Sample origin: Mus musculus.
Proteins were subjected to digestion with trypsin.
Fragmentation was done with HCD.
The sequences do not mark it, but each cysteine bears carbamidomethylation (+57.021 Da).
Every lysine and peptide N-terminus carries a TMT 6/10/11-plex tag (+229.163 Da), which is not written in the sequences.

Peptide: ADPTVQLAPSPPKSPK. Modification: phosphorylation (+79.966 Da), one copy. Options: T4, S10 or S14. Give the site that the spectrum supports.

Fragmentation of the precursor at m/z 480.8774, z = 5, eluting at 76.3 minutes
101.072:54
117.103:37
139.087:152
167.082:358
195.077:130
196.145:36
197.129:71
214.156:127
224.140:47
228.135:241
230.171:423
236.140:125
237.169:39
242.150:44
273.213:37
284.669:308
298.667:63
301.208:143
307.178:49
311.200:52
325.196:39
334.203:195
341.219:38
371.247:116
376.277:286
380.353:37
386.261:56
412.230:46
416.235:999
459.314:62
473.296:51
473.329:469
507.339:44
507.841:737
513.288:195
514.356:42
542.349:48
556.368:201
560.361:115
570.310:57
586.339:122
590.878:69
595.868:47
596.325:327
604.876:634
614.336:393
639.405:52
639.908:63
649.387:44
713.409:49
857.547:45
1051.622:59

Ion(s) y6^3 at 371.247, y5^2 at 507.841 and y6^2 at 556.368: match for S10, no match for S14. For b4 at 614.336 and b5 at 713.409, S10 gives a match and placement on T4 gives none. The site is S10, that is, ADPTVQLAPS(ph)PPKSPK.

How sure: 98%
Peak identities: y1 376.277; y2 473.329; y2^2 237.169; y3 560.361; y4^2 459.314; y5^2 507.841; y6^2 556.368; y6^3 371.247; b1 301.208; b2 416.235; b3 513.288; b4 614.336; b5 713.409; y3-H2O 542.349; y7-H3PO4^2 590.878; y8-H3PO4^2 639.405; b4-H2O 596.325; a1 273.213; a4 586.339; internal QL-CO 214.156; internal VQ 228.135; internal QL 242.150; internal VQL 341.219; immonium Q 101.072; whole tag 230.171; y8-H3PO4^2 M+1 639.908